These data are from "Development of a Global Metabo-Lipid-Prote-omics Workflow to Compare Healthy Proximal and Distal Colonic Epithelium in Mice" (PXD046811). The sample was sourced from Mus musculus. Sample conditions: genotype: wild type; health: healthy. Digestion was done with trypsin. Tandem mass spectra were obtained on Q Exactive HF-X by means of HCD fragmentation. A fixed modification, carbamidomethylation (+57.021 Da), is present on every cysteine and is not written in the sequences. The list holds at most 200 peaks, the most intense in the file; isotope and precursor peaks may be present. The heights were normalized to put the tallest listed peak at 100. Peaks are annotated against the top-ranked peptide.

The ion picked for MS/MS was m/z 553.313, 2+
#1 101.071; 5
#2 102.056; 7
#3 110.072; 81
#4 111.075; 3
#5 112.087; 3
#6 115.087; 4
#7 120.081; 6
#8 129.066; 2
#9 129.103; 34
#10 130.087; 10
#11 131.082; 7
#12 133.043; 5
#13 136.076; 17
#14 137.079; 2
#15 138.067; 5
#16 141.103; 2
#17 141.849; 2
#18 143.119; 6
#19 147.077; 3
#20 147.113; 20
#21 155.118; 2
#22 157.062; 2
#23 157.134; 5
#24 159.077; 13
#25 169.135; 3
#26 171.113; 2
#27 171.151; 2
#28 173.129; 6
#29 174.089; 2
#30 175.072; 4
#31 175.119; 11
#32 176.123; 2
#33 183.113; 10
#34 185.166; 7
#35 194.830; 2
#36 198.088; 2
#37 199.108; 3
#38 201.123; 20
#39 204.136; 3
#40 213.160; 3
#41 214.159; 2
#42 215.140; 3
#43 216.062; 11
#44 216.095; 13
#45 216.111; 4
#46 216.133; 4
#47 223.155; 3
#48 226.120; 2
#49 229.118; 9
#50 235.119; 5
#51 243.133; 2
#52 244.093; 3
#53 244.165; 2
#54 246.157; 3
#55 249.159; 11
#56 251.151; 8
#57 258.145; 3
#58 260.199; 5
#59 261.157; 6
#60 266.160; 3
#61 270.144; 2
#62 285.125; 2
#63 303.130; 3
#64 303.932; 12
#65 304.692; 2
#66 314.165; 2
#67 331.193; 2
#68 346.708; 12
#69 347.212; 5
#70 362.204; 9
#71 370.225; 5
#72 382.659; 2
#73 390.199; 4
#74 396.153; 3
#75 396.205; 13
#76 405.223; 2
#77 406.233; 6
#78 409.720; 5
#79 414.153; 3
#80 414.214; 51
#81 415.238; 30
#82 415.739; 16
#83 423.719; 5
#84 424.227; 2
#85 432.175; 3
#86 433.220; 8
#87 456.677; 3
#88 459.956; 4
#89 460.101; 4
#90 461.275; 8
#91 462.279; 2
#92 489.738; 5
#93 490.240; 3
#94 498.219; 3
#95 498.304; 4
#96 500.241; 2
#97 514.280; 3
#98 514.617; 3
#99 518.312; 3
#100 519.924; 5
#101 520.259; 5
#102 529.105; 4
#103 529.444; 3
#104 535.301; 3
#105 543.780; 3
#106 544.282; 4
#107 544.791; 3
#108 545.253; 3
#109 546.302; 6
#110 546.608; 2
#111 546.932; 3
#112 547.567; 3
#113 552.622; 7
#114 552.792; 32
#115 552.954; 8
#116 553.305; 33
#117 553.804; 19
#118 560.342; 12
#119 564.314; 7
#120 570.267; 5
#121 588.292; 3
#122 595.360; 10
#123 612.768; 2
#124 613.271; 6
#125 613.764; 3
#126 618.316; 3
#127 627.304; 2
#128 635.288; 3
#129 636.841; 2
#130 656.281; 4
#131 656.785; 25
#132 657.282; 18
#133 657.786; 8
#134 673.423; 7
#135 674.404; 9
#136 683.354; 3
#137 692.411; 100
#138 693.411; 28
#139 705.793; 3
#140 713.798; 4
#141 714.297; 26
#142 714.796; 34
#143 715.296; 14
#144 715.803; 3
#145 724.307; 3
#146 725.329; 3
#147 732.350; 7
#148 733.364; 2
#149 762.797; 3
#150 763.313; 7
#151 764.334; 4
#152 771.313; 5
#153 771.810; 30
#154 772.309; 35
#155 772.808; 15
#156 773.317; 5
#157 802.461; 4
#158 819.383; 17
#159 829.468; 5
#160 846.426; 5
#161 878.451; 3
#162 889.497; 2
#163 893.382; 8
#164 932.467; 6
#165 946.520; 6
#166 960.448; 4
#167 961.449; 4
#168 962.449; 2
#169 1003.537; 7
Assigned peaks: 147.113 [y1], 260.199 [y2], 498.304 [y4], 595.360 [y5], 692.411 [y6], 346.708 [y6^2], 829.468 [y7], 415.238 [y7^2], 414.214 [b3], 846.426 [b7], 423.719 [b7^2], 129.103 [y1-H2O], 130.087 [y1-NH3], 674.404 [y6-H2O], 406.233 [y7-H2O^2], 396.205 [b3-H2O], 249.159 [a2], 433.220 [HPPT internal], 546.302 [PPTHL internal], 110.072 [immonium H], 136.076 [immonium Y], 111.075 [immonium H iso1], 137.079 [immonium Y iso1], 347.212 [y6^2 iso1], 415.739 [y7^2 iso1], 693.411 [y6 iso1]
Match: YLHPPTHLK - 99%
Elemental formula: C53H80N14O12
Organism: Mus musculus
Measured neutral mass: 1104.611 Da
Residues whose order the peaks leave open: Y1-L2, T6-H7
Another precursor seems to contribute: TGGSEIVVTNK [z=2] - 159.077 [b2], 261.157 [y2], 303.130 [b4], 362.204 [y3], 432.175 [b5], 461.275 [y4], 560.342 [y5], 673.423 [y6], 889.497 [y8], 946.520 [y9], 1003.537 [y10]